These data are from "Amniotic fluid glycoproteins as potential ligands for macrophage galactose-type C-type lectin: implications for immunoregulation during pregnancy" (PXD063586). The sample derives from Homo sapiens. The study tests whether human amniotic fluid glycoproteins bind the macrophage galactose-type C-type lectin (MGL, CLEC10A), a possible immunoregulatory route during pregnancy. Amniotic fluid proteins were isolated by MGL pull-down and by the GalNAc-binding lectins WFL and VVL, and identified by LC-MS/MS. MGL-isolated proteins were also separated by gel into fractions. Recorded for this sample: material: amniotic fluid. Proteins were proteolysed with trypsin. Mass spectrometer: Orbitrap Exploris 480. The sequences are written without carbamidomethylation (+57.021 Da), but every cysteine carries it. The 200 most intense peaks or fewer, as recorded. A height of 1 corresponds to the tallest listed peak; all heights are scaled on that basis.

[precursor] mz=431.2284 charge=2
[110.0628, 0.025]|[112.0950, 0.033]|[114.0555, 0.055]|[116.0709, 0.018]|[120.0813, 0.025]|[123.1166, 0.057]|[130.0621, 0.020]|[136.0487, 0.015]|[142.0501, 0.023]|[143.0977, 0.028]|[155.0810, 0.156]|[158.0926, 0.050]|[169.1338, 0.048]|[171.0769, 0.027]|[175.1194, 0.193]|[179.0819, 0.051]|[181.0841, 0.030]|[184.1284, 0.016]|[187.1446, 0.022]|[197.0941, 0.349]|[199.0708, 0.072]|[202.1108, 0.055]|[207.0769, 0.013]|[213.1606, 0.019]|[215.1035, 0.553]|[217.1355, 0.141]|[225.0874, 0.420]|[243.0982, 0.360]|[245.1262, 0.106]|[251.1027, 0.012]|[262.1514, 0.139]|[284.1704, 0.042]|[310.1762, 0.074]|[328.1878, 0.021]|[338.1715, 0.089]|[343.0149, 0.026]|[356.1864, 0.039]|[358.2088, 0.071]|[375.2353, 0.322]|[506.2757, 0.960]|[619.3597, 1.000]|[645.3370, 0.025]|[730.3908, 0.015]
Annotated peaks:
  619.3597 y5
  506.2757 y4
  215.1035 a2
  225.0874 b2-H2O
  243.0982 b2
  375.2353 y3
  175.1194 y1
  262.1514 y2
  245.1262 y2-NH3
  338.1715 b3-H2O
  358.2088 y3-NH3
  114.0555 a1
  158.0926 y1-NH3
  356.1864 b3
  142.0501 b1
  328.1878 a3
Peptide candidates:
  (+26.02)-DTLMISR - very likely, 85%
Calculated monoisotopic mass: 860.4426 Da
Mass error: -0.4 ppm
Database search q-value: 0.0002